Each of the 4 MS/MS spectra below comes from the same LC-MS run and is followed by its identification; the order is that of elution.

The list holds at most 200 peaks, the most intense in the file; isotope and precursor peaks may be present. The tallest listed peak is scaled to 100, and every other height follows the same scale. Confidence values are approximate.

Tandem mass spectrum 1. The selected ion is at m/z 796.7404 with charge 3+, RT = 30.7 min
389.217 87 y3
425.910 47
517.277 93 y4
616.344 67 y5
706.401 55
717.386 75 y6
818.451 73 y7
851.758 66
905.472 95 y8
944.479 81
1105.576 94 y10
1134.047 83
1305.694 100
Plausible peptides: {"ATSLEPVNNNGSVSLSTTVQNQK": 0.90}
Modifications: none
Monoisotopic mass: 2387.1928 Da
Precursor error: +2.7 ppm
Organism: Arabidopsis thaliana

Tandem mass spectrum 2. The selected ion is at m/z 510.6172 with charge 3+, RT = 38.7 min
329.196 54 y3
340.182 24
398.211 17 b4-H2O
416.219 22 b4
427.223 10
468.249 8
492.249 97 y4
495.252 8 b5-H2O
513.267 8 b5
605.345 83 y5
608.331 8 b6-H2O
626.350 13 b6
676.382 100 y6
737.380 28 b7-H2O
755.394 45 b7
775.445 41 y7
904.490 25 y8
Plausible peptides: {"QSLSPLEVALYGPR": 0.99}
Modifications: none
Monoisotopic mass: 1528.8249 Da
Precursor error: +3.2 ppm

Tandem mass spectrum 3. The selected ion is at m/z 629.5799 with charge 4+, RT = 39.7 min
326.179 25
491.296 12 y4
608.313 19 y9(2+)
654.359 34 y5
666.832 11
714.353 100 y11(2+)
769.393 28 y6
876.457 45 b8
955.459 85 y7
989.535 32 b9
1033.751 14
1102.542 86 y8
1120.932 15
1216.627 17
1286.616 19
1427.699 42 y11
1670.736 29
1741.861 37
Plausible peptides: {"LYADKADVLVPDIFWDYTSRK": 0.90}
Modifications: none
Monoisotopic mass: 2514.2795 Da
Precursor error: +4.4 ppm

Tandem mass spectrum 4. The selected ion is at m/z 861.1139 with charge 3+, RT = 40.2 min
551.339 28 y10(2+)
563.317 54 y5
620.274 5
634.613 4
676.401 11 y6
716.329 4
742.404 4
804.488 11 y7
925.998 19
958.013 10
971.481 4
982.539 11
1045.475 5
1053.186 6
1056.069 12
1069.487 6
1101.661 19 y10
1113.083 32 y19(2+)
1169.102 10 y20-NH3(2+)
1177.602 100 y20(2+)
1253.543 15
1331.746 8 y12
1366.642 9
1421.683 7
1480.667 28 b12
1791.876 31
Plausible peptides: {"NIEDFLENFKDDPTVKIPGVYK": 0.90}
Modifications: none
Monoisotopic mass: 2580.3112 Da
Precursor error: +3.4 ppm

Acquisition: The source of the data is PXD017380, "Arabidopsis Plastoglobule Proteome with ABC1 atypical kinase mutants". The sample was taken from Arabidopsis thaliana. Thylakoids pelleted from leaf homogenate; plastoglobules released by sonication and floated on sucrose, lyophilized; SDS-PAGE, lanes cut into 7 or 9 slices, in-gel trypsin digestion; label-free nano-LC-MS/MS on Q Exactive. Recorded for this sample: strain: Col-0; time: 2.5 weeks growth; medium: soil, 16 hour photoperiod. The peptides result from digestion with trypsin. Instrument | Q Exactive.